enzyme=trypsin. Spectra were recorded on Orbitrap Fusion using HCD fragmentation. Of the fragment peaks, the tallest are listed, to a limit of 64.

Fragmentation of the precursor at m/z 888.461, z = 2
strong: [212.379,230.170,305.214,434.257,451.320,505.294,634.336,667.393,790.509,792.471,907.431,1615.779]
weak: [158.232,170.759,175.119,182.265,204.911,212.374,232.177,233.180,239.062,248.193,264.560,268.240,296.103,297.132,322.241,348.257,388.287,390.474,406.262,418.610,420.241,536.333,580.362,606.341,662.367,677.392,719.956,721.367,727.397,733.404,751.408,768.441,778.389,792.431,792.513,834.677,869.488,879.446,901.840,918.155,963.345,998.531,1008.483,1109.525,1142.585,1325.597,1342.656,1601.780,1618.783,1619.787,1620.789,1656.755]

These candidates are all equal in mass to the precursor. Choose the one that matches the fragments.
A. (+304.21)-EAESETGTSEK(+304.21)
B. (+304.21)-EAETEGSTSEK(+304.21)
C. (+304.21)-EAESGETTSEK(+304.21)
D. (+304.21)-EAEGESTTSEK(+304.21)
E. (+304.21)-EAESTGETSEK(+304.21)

The answer is C. Count the b and y ions that match: 13 for A, 12 for B, 17 for C, 14 for D and 14 for E.

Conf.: 99%
Explained peaks:
whole tag: 305.214
a1: 406.262
b1: 434.257
y1: 451.320
b2: 505.294
y2: 580.362
a3: 606.341
b3: 634.336
y3: 667.393
b4: 721.367
y4-NH3: 751.408
y4: 768.441
b5: 778.389
y5: 869.488
b6: 907.431
y6: 998.531
b7: 1008.483
b8: 1109.525
y8: 1142.585
b10: 1325.597
y10: 1342.656